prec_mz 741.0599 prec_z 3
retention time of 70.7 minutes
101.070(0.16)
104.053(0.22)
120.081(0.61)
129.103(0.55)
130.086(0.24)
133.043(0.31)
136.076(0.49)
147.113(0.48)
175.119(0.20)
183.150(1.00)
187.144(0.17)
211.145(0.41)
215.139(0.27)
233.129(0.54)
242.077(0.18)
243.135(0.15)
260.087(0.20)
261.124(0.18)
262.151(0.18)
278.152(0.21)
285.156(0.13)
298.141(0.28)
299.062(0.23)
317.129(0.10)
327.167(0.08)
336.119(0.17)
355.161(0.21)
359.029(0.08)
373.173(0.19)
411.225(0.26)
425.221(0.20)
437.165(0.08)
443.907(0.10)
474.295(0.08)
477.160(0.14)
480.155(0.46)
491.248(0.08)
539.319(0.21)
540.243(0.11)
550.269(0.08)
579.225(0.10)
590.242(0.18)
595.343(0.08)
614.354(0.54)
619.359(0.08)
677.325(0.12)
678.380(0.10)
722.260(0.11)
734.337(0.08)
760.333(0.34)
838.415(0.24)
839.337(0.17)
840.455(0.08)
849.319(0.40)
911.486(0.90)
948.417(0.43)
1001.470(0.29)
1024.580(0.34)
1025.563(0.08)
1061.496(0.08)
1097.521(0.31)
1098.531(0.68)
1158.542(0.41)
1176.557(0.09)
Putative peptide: DGSIKIPEALVPYC(+57.02)GFDVIK
Certainty: high
Also possible: n/a
Chemical formula: C102H161N23O30S; Theoretical neutral mass: 2220.1500 Da; Intensity explained: 48%; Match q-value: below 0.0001; Source protein: Serine--tRNA ligase (serS, A0AA87TG11); Location: 403-422; Measured neutral mass: 2220.158 Da
Annotation: 147.113: y1, 474.295: y4, 678.380: y6, 838.415: y7, 1001.470: y8, 1098.531: y9, 260.087: b3, 373.173: b4, 614.354: b6, 840.455: b8, 911.486: b9, 1024.580: b10, 129.103: y1-H2O, 130.086: y1-NH3, 242.077: b3-H2O, 355.161: b4-H2O, 298.141: internal PEA, 411.225: internal IPEA, 480.155: internal C(+57.02)GFD, 120.081: F immonium, 133.043: C(cam) immonium, 136.076: Y immonium
Further peaks fit a co-eluting peptide: MGGAC(+57.02)IGSDLVPLSTGYDFMK, 3+, precursor 740.35. Ions: 278.152: y2, 317.129: b4, 425.221: y3, 477.160: b5, 590.242: b6, 760.333: y6, 948.417: y8, 1061.496: y9

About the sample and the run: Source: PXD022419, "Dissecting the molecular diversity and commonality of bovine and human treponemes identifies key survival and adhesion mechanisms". Experimental condition: material: cell pellet. The digest was prepared with trypsin. Acquisition instrument: Q Exactive.